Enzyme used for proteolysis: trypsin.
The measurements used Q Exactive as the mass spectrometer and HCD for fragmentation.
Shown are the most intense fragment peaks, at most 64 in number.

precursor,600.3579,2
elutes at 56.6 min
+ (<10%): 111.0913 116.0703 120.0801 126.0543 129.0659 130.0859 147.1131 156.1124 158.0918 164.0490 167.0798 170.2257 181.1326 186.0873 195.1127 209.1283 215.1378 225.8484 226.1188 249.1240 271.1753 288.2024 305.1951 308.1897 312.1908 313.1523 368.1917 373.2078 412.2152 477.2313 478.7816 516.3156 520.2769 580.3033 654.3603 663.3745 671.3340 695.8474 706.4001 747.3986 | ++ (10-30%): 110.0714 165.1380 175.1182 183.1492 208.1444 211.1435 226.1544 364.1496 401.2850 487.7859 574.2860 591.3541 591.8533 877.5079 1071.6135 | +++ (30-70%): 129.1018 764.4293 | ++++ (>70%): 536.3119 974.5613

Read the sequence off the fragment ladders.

Precursor: m/z 600.3579; charge: 2+; neutral mass: 1198.701 Da.

y series, reading in from the C-terminus, initial value water plus a proton (19.018):
y1 175.1182: +156.1004 = R
y2 288.2024: +113.0842 = L/I
y3 401.2850: +113.0826 = L/I
y4 516.3156: +115.0306 = D
y5 663.3745: +147.0589 = F
y6 764.4293: +101.0548 = T
y7 877.5079: +113.0786 = L/I
y8 974.5613: +97.0534 = P
y9 1071.6135: +97.0522 = P
From the end of the y ladder to the whole peptide (MH+): 128.10 = K

Peptide: KPPLTFDIIR | calculated mass: 1198.707 Da. Caveat: nothing in these steps tells L from I.

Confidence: confident, 99%
Fragment ions:
| m/z | ion |
|---|---|
| 120.0801 | imm(F) |
| 158.0918 | y1-NH3 |
| 175.1182 | y1 |
| 183.1492 | int(PL-CO) |
| 195.1127 | int(PP) |
| 208.1444 | b2-H2O |
| 209.1283 | b2-NH3 |
| 211.1435 | int(PL) |
| 215.1378 | int(LT) |
| 226.1544 | b2 |
| 249.1240 | int(TF) |
| 271.1753 | y2-NH3 |
| 288.2024 | y2 |
| 305.1951 | b3-H2O |
| 312.1908 | int(PLT) |
| 364.1496 | int(TFD) |
| 401.2850 | y3 |
| 477.2313 | int(LTFD) |
| 478.7816 | y8-H2O(2+) |
| 487.7859 | y8(2+) |
| 516.3156 | y4 |
| 536.3119 | y9(2+) |
| 574.2860 | int(PLTFD) |
| 591.3541 | p-H2O(2+) |
| 591.8533 | p-NH3(2+) |
| 663.3745 | y5 |
| 671.3340 | int(PPLTFD) |
| 747.3986 | y6-NH3 |
| 764.4293 | y6 |
| 877.5079 | y7 |
| 974.5613 | y8 |
| 1071.6135 | y9 |